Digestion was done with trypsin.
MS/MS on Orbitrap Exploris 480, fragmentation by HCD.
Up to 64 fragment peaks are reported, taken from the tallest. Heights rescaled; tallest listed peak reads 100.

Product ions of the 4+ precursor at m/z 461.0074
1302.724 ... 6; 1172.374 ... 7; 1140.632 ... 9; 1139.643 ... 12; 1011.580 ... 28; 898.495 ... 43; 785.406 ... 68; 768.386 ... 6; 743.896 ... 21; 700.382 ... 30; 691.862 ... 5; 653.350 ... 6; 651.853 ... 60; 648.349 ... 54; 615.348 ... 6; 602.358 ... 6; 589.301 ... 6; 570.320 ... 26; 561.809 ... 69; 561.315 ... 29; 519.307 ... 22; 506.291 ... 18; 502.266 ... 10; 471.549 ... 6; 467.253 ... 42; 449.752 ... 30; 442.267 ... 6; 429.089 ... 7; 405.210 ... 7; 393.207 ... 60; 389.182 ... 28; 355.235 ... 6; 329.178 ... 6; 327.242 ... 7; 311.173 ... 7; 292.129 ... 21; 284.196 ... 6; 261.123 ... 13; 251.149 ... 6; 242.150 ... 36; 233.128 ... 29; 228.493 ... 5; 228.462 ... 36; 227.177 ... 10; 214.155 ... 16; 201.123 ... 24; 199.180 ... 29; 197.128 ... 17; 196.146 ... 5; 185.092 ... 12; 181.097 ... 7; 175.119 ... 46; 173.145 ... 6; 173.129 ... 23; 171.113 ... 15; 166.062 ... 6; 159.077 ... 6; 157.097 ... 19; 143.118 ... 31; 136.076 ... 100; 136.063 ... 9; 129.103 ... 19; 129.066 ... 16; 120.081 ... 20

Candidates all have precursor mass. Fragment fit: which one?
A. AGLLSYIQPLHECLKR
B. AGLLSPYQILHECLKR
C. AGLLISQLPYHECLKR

Final answer: B, AGLLSPYQILHECLKR. b and y ions matched to peaks: 14 for A, 19 for B and 9 for C.

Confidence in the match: secure, 99%
Ions assigned: 129.07 is b2 | 136.08 is imm. Y | 143.12 is internal GL-CO | 157.10 is internal SP-CO | 171.11 is internal GL | 173.13 is internal LS-CO | 175.12 is y1 | 185.09 is internal SP | 199.18 is internal LL-CO | 201.12 is internal LS | 214.16 is a3 | 227.18 is internal LL | 233.13 is internal PY-CO | 242.15 is b3 | 251.15 is internal LH | 261.12 is internal PY | 284.20 is internal GLL | 292.13 is internal YQ | 327.24 is a4 | 355.24 is b4 | 389.18 is internal PYQ | 393.21 is y6^2 | 442.27 is b5 | 449.75 is y7^2 | 467.25 is y11^3 | 502.27 is internal PYQI | 506.29 is y8^2 | 519.31 is y4 | 561.32 is y9-H2O^2 | 561.81 is y9-NH3^2 | 570.32 is y9^2 | 615.35 is internal PYQIL | 648.35 is y5 | 651.85 is y10^2 | 653.35 is b12-NH3^2 | 691.86 is y11-NH3^2 | 700.38 is y11^2 | 743.90 is y12^2 | 768.39 is y6-NH3 | 785.41 is y6 | 898.50 is y7 | 1011.58 is y8 | 1139.64 is y9